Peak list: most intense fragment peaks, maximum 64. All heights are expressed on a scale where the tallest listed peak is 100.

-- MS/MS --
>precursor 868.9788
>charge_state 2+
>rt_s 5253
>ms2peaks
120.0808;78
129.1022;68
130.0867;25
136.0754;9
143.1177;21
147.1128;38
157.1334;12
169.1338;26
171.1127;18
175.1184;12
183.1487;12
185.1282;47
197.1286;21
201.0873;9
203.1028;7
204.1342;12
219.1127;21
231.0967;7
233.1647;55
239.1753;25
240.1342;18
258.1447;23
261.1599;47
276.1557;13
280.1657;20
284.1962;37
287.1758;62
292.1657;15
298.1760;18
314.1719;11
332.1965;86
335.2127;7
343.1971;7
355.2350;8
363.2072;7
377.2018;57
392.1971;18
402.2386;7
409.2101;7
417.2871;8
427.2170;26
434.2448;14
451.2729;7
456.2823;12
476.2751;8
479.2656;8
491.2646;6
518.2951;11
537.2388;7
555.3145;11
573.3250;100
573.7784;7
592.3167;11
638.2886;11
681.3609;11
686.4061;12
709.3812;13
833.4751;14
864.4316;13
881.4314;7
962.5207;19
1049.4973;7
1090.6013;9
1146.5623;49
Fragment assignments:
- y1+ +K, 147.1128
- y2+ +E, 276.1557
- y3+ +T, 377.2018
- y4+ +V, 476.2751
- y5+ +P, 573.3250
- y6+ +L, 686.4061
- y7+ +F, 833.4751
- y8+ +E, 962.5207
- y9+ +K, 1090.6013
- b2+ +GL, 171.1127
- b3+ +L, 284.1962
- b4+ +A, 355.2350
- y1-H2O+, 129.1022
- y1-NH3+, 130.0867
- y2-H2O+, 258.1447
- y5-H2O+, 555.3145
- a2+, 143.1177
- internal PVT-H2O, 280.1657
- internal PVT, 298.1760
- internal LAE, 314.1719
- internal PVTE, 427.2170
- internal KEFL, 518.2951
- F immonium, 120.0808
- Y immonium, 136.0754
Likeliest peptide: GLLAEYKEFLPVTEK
Confidence in the match: 99%
Mods: none; Chemical formula: C82H129N17O24; Precursor error: +2.0 ppm; Share of listed intensity explained: 47%; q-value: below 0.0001; Organism: Priestia megaterium; Residues whose order the peaks leave open: G1-L2, E5-Y6
Likely co-fragmented peptide: IAFIFPGQGSQTVGMGK [z=2] - b2+ 185.1282, y2+ 204.1342, b3+ 332.1965, y4+ 392.1971, y5+ 491.2646, y11+ 1049.4973, y12+ 1146.5623

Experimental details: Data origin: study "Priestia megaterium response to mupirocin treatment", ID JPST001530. This sample is of Priestia megaterium NBRC 15308 = ATCC 14581 origin. Sample conditions: strain: NBRC 15308 (ATCC 14581). Peptides were produced with trypsin as the protease. These spectra were measured on Q Exactive.